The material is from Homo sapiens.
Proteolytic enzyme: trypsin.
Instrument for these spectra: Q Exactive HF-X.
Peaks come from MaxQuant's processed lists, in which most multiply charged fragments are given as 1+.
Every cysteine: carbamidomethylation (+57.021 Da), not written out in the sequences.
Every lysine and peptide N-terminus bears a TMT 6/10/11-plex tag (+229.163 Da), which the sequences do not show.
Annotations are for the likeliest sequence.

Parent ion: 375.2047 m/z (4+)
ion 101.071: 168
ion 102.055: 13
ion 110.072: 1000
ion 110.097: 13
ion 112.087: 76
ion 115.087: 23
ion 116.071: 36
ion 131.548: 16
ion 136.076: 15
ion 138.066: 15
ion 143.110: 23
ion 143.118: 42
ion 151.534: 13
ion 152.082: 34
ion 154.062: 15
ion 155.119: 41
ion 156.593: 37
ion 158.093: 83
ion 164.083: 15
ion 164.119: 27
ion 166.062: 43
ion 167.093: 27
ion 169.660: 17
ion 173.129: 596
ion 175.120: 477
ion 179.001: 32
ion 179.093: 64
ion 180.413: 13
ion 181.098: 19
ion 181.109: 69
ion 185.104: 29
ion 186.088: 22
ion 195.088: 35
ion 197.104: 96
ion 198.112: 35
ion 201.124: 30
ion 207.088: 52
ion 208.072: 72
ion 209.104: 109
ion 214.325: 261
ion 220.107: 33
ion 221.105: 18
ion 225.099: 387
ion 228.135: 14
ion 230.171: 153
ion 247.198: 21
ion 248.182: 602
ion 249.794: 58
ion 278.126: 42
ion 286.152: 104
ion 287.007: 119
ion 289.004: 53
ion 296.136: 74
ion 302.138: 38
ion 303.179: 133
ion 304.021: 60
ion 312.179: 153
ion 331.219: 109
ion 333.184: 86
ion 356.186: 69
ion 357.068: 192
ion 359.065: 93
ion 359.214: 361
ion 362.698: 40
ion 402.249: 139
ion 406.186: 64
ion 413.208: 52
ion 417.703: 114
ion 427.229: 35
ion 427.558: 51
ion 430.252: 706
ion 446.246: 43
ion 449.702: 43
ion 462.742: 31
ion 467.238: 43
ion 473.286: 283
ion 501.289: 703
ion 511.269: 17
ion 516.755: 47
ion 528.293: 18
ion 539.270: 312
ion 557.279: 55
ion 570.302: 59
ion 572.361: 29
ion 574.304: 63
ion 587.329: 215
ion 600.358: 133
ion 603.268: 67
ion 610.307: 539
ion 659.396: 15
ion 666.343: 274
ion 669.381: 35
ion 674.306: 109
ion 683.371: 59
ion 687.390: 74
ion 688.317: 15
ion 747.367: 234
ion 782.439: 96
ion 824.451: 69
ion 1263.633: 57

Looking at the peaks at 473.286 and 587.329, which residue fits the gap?
The spacing of 114.043 matches asparagine (N), whose residue mass is 114.043.

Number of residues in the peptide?
Residue count: 11.

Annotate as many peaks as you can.
101.071,Q immonium
110.072,H immonium
112.087,R-NH3 immonium
158.093,y1-NH3
175.120,y1
230.171,tag ion
286.152,y2-NH3
303.179,y2
331.219,b1
362.698,y6(2+)
402.249,y3
473.286,y4
570.302,y5-NH3
587.329,y5
659.396,b4

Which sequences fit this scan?
  TVQTDHNAVQR (99%)

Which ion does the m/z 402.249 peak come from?
What appears at m/z 402.249 is y3, namely the last 3 residues (VQR), charge 1+.

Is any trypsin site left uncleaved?
None.